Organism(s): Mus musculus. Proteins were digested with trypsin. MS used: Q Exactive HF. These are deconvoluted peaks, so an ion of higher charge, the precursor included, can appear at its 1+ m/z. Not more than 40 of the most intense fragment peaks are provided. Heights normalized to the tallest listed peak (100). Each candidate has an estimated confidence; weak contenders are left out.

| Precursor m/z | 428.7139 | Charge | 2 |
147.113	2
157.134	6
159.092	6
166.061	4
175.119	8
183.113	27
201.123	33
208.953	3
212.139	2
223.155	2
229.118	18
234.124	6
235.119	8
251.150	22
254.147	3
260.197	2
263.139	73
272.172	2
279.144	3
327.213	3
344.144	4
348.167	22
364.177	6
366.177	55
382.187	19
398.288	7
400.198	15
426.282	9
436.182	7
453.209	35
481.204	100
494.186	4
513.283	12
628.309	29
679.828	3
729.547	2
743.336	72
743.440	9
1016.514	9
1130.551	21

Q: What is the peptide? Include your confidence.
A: LDDIHPF (secure, 99%)

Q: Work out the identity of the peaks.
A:
  201.123 a2
  229.118 b2
  263.139 y2
  344.144 b3
  366.177 DIH internal
  382.187 y3-H2O
  400.198 y3
  481.204 DDIH internal
  513.283 y4
  628.309 y5
  743.336 y6

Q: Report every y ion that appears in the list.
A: y2, y3, y4, y5 and y6.

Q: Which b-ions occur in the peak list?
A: b2 and b3.